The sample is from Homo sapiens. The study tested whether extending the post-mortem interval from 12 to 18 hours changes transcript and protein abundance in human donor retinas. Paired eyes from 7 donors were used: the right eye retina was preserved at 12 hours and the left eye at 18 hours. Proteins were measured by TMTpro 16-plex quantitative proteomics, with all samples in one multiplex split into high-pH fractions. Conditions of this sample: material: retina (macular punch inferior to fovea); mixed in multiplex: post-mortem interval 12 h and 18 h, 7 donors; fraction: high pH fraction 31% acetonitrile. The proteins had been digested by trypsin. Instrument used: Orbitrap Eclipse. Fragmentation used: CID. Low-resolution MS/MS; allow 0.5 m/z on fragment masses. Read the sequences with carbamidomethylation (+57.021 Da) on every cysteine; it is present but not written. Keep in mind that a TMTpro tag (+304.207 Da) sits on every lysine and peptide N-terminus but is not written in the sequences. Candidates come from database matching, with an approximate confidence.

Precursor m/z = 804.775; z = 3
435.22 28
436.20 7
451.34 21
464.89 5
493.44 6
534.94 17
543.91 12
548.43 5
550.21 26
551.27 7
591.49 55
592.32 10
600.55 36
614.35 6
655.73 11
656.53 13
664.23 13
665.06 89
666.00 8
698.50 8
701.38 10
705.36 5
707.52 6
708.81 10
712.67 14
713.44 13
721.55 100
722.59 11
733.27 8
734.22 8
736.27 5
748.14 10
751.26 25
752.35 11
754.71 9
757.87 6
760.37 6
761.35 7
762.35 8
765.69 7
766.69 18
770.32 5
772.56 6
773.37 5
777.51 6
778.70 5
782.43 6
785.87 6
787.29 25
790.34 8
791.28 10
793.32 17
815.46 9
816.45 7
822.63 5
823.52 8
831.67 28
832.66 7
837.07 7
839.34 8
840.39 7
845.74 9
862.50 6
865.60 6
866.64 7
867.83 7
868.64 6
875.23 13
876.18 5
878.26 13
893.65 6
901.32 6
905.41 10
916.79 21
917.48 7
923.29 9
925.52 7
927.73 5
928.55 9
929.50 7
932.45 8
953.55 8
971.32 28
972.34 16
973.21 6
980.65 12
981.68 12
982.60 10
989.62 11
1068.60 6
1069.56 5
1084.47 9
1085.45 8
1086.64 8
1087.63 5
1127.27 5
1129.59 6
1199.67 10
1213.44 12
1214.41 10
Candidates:
1. AVLLNLGTIELYGSNDPYR (prob. 0.99)
Mods: only the fixed ones
Theoretical neutral mass: 2411.3021 Da
Share of listed intensity explained: 51%
Bond coverage: 11 of 18
Source protein: Syntaxin-binding protein 5 (STXBP5, Q5T5C0)
Precursor neutral mass: 2411.303 Da
Order not shown by the fragments: A1-L4, G7-T8, Y12-G13, P17-R19
Labelled peaks: 435.22 -> y3; 550.21 -> y4; 664.23 -> y5; 751.26 -> y6; 971.32 -> y8; 1084.47 -> y9; 1213.44 -> y10; 701.38 -> b4; 815.46 -> b5; 928.55 -> b6; 1086.64 -> b8; 1199.67 -> b9; 600.55 -> b9^2+; 665.06 -> b10^2+; 721.55 -> b11^2+; 831.67 -> b13^2+; 875.23 -> b14^2+; 932.45 -> b15^2+; 989.62 -> b16^2+; 733.27 -> y6-H2O; 791.28 -> y7-NH3; 1068.60 -> b8-H2O; 591.49 -> b9-H2O^2+; 980.65 -> b16-H2O^2+; 790.34 -> y14-H2O^2+ or y7-H2O; 436.20 -> y3 isotope; 551.27 -> y4 isotope; 752.35 -> y6 isotope; 972.34 -> y8 isotope; 1087.63 -> b8 isotope; 1214.41 -> y10 isotope